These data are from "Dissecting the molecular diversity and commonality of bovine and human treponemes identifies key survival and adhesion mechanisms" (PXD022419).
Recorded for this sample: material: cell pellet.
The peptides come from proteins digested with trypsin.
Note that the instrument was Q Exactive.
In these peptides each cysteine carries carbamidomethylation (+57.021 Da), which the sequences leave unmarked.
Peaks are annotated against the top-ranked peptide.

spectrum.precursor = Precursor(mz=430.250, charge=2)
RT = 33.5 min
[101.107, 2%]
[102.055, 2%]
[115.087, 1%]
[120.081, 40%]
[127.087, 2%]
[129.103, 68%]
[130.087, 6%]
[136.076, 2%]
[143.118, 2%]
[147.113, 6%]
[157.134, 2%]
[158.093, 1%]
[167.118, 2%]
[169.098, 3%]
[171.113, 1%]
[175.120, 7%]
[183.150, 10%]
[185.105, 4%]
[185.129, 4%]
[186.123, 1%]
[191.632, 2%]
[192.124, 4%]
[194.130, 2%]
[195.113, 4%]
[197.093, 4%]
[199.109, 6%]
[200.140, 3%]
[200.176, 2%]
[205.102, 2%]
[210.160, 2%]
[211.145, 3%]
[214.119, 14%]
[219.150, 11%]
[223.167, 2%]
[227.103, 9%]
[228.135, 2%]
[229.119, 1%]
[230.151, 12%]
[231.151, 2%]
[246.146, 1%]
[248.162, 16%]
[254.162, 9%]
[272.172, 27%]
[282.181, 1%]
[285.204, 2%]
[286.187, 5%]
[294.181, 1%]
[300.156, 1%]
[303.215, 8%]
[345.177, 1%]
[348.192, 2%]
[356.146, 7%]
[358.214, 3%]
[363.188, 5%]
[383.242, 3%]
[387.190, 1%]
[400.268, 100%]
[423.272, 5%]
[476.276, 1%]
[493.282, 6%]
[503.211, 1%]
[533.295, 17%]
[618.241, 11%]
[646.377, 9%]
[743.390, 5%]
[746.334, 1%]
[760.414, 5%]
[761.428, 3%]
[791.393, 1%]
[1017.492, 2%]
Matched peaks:
ion	m/z
imm K	101.107
y1-H2O	129.103
y1-NH3	130.087
y1	147.113
a2	186.123
b2-NH3	197.093
b2	214.119
y2-H2O	230.151
y2	248.162
y3-H2O	345.177
y3	363.188
y4	476.276
y5	533.295
y6	646.377
y7-NH3	743.390
y7	760.414
Proposed sequence: VNIGIDTK
ID confidence: very strong, 99%
Runners-up: n/a
Elemental formula: C37H66N10O13
Calculated monoisotopic mass: 858.4811 Da
Matched intensity: 33%
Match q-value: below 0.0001
Observed mass: 858.485 Da